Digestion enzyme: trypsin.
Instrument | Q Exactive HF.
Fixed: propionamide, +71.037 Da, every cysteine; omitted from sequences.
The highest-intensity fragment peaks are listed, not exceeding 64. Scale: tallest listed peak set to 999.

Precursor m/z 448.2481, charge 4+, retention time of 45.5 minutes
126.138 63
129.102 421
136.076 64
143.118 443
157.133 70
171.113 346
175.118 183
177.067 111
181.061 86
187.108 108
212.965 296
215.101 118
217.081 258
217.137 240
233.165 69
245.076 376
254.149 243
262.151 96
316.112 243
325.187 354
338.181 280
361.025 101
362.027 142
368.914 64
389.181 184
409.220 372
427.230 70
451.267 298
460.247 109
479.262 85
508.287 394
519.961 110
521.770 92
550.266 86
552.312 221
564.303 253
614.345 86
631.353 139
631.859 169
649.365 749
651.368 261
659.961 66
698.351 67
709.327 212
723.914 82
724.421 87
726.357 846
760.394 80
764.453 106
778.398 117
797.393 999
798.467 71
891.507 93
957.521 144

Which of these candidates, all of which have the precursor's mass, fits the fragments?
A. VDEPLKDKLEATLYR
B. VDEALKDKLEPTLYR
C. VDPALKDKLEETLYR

VDEALKDKLEPTLYR, choice B. Matched b and y ions per candidate: 8 for A, 12 for B and 6 for C.

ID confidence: confident, 99%
Labelled peaks:
175.118	y1
338.181	y2
451.267	y3
552.312	y4
649.365	y5
325.187	y5++
778.398	y6
891.507	y7
631.859	y10++
723.914	y12++
564.303	y14+++
215.101	b2
631.353	y5-H2O
760.394	y6-H2O
187.108	a2
316.112	internal DEA
136.076	immonium Y
724.421	y12++ iso1